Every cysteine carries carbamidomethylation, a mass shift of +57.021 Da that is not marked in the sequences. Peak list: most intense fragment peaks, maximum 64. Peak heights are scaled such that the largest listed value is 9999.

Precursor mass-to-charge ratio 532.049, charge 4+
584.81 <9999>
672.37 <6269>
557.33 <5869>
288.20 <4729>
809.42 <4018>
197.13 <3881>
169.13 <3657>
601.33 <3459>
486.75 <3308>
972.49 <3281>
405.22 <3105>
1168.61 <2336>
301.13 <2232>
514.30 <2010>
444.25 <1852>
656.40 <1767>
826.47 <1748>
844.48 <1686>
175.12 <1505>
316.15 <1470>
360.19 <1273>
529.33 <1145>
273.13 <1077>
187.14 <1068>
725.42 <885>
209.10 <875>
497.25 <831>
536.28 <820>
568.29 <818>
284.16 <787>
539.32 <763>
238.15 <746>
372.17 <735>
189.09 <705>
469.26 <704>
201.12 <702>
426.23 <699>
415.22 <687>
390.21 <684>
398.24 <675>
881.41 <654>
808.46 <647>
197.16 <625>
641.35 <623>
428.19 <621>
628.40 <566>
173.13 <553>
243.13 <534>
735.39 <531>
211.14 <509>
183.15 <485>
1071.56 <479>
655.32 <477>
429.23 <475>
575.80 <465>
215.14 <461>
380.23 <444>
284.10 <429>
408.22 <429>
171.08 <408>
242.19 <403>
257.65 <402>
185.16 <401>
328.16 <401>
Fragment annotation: y1 at 175.12; y2 at 288.20; y4 at 514.30; y4 2+ at 257.65; y5 at 601.33; y6 at 672.37; y7 at 809.42; y7 2+ at 405.22; y8 at 972.49; y8 2+ at 486.75; y9 at 1071.56; y9 2+ at 536.28; y10 at 1168.61; y10 2+ at 584.81; y10 3+ at 390.21; y11 2+ at 641.35; y13 2+ at 735.39; b2 at 242.19; b4 at 444.25; b5 at 557.33; b6 at 656.40; b8 at 844.48; y10-H2O 2+ at 575.80; b4-H2O at 426.23; b5-H2O at 539.32; b7-H2O at 725.42; b8-H2O at 826.47; a5 at 529.33; a6 at 628.40; internal PV-CO at 169.13; internal ST-H2O at 171.08; internal LS-CO at 173.13; internal IP-CO at 183.15; internal TI-CO at 187.14; internal ST at 189.09; internal PV at 197.13; internal LS at 201.12; internal HA at 209.10; internal IP at 211.14; internal TI at 215.14; internal EI at 243.13; internal YH-CO at 273.13; internal YH at 301.13; internal LSD at 316.15; internal PVY at 360.19; internal YHA at 372.17; internal SDLV at 415.22; internal LSDL at 429.23; internal PVYHA at 568.29; internal PVYHAS at 655.32
Assignment: KLSDLVSTIPVYHASPEIR (confidence 0.99)
Modified residues: none
Formula: C96H157N25O29
Theoretical neutral mass: 2124.1579 Da
Matched intensity: 91%
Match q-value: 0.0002
Protein's organism: Coprothermobacter proteolyticus

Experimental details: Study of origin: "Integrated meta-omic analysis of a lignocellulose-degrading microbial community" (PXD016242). Recorded for this sample: organism: SEM1b microbial consortium (Ruminiclostridium thermocellum, Coprothermobacter proteolyticus, Methanothermobacter thermautotrophicus and others); material: cells from culture; medium: spruce cellulose medium; time: 23 h. The digest was prepared with trypsin. Instrument: Q Exactive; fragmentation: HCD.